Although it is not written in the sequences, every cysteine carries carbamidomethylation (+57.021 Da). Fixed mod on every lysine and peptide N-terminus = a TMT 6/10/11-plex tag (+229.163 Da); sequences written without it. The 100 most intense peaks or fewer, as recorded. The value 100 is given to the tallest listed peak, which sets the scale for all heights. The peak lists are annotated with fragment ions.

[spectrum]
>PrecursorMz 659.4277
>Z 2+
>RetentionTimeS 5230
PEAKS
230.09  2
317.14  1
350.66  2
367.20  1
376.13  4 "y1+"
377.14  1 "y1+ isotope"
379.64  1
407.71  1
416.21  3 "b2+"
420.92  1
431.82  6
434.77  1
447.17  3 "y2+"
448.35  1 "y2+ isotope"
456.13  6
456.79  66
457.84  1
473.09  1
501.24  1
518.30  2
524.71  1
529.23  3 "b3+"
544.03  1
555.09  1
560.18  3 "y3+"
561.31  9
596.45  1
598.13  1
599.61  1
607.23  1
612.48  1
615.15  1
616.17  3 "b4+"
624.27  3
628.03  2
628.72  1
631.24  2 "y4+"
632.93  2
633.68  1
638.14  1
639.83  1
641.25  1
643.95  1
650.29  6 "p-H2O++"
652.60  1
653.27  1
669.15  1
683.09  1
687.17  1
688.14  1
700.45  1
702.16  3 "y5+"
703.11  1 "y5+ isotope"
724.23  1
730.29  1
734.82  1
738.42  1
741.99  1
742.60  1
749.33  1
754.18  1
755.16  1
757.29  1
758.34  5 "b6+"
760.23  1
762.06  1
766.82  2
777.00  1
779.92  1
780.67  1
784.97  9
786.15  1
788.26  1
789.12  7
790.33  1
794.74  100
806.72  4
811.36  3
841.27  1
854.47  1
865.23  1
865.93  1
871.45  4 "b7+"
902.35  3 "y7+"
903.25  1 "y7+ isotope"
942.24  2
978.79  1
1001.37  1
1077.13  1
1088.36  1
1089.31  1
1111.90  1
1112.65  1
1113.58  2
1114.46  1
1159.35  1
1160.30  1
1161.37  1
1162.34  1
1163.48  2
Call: SVLSAALAK, strong
PTMs: only the fixed ones | Calculated mass: 1316.8433 Da | Mass error: -1.9 ppm | Matched intensity: 14% | Bond coverage: 7 of 8 | Protein: PDZ domain-containing protein 8 (Pdzd8, B9EJ80) | Position in protein: 1064-1072 | Species: Mus musculus | Neutral mass: 1316.841 Da

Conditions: Sample origin: Mus musculus. The sample was digested using trypsin. Peptide fragmentation: CID. Fragment m/z values are accurate only to about 0.5.